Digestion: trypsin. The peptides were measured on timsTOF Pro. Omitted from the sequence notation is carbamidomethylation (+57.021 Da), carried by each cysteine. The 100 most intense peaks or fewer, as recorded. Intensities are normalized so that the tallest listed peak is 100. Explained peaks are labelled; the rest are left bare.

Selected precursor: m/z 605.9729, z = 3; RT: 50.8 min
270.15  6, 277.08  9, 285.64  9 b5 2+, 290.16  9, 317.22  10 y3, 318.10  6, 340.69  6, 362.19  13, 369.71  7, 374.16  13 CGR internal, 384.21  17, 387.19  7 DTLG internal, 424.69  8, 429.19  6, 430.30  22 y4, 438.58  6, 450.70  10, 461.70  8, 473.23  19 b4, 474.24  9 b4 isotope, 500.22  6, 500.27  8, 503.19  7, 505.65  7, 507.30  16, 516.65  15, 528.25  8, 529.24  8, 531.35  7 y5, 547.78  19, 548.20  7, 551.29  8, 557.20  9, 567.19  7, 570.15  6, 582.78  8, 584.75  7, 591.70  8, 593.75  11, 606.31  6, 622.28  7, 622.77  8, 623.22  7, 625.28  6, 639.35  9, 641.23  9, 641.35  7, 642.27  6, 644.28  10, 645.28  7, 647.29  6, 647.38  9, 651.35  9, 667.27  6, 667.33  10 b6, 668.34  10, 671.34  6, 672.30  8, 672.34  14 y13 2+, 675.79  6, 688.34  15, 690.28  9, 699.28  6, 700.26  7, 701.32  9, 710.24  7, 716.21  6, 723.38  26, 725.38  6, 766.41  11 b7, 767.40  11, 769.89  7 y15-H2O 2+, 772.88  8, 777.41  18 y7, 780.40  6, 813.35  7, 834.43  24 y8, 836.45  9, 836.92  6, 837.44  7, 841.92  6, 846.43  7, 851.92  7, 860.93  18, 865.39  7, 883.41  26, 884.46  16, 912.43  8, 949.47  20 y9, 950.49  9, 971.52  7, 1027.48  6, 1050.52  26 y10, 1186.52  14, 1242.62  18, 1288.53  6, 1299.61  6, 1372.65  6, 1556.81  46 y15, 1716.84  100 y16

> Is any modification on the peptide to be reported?
No, none.

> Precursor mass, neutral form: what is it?
1814.897 Da, from (m/z − 1.00728) × 3.

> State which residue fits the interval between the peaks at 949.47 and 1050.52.
gap=101.05; residue=threonine (T); residue mass=101.05

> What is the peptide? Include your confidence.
{"VCGRPPVTDGMDTLGLK": "99%"}

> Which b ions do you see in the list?
b4, b5, b6 and b7.